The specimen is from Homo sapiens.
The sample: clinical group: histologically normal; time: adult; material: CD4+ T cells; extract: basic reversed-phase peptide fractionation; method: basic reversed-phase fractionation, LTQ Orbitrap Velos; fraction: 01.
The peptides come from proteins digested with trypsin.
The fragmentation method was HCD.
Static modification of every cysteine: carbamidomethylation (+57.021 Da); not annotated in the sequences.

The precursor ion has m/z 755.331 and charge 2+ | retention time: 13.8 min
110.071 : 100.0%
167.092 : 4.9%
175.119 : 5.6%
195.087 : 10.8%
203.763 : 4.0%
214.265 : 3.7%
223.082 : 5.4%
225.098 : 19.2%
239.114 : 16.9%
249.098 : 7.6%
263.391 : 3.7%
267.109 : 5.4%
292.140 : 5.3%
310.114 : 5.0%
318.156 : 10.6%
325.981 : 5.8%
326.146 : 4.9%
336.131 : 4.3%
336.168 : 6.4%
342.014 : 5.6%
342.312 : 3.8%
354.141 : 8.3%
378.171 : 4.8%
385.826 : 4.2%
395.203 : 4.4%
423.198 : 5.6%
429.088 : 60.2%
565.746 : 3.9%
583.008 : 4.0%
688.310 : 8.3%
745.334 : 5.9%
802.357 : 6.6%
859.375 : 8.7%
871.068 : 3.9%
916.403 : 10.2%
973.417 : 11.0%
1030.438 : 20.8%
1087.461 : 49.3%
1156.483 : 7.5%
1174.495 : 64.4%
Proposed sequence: PTHSGGGGGGGGGGGGGGGGR
Match confidence: high, 99%
Modifications: none; Formula: C56H88N26O24; Intensity explained: 69%; Bond coverage: 10 of 20; Species: Homo sapiens
Fragment matches: 110.071 is H immonium, 1174.495 is y18+, 1087.461 is y17+, 1030.438 is y16+, 225.098 is int. HS, 239.114 is int. TH, 973.417 is y15+, 318.156 is b3-H2O+, 916.403 is y14+, 859.375 is y13+, 688.310 is y10+, 1156.483 is y18-H2O+, 802.357 is y12+, 336.168 is b3+, 745.334 is y11+, 423.198 is b4+, 175.119 is y1+, 326.146 is int. THS, 395.203 is a4+